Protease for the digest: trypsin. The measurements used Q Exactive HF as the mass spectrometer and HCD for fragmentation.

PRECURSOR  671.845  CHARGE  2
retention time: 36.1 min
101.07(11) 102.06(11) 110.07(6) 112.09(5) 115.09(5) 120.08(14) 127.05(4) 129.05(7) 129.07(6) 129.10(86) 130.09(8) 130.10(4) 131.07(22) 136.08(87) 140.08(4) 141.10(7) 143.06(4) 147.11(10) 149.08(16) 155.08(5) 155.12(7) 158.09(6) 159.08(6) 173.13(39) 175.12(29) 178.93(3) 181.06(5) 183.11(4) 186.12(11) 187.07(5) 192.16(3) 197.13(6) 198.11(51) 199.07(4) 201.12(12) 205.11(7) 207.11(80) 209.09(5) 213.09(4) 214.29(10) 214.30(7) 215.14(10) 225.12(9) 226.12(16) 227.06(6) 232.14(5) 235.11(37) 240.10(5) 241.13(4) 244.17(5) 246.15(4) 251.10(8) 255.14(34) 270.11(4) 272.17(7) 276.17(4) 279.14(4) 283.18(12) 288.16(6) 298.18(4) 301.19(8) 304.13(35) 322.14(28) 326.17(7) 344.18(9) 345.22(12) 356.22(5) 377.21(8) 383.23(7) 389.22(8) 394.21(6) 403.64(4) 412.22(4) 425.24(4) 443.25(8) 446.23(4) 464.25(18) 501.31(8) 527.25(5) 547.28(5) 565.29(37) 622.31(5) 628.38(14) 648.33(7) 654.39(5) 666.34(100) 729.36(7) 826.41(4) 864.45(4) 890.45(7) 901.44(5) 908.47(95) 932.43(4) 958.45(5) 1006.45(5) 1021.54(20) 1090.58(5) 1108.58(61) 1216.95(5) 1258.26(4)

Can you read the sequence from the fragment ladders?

The uncharged mass of the precursor at m/z 671.845 (2+) is 1341.675 Da.

y ladder as read from the C-terminus, with water plus a proton (19.018) as the base:
y1 175.12: +156.10 = R
y2 276.17: +101.05 = T
y3 377.21: +101.04 = T
y4 464.25: +87.04 = S
y5 565.29: +101.04 = T
y6 666.34: +101.05 = T
y(n) 908.47: +242.13 = maybe E + L/I, or K + N; order not shown
y(n) 1021.54: +113.07 = L/I
y(n) 1108.58: +87.04 = S
Remainder from the last y ion to MH+: 234.10 = maybe A + Y, or F + S, or H + P; order not shown

b ladder (N-terminus first), start = proton (1.007):
b2 235.11: +234.10 = maybe A + Y, or F + S, or H + P; order not shown
b3 322.14: +87.03 = S

The steps fix <234.10>SL<242.13>TTSTTR, where a mass stands for residues that they leave open. Any L could be I.

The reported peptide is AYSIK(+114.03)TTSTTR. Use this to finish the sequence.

234.10 = AY (calculated 234.100)
242.13 = K(+114.03) (calculated 242.127)
The peptide's calculated mass is 1341.678 Da.

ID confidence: 0.90
Peak identities:
112.09 immonium R-NH3
136.08 immonium Y
158.09 y1-NH3
173.13 internal SI-CO
175.12 y1
183.11 internal SI-H2O
201.12 internal SI
207.11 a2
235.11 b2
251.10 internal YS
276.17 y2
304.13 b3-H2O
322.14 b3
326.17 internal K(+114.03)T-H2O
344.18 internal K(+114.03)T
356.22 internal IK(+114.03)
377.21 y3
425.24 internal SIK(+114.03)-H2O
443.25 internal SIK(+114.03)
446.23 y4-H2O
464.25 y4
547.28 y5-H2O
565.29 y5
648.33 y6-H2O
666.34 y6
890.45 y7-H2O
908.47 y7
1021.54 y8
1090.58 y9-H2O
1108.58 y9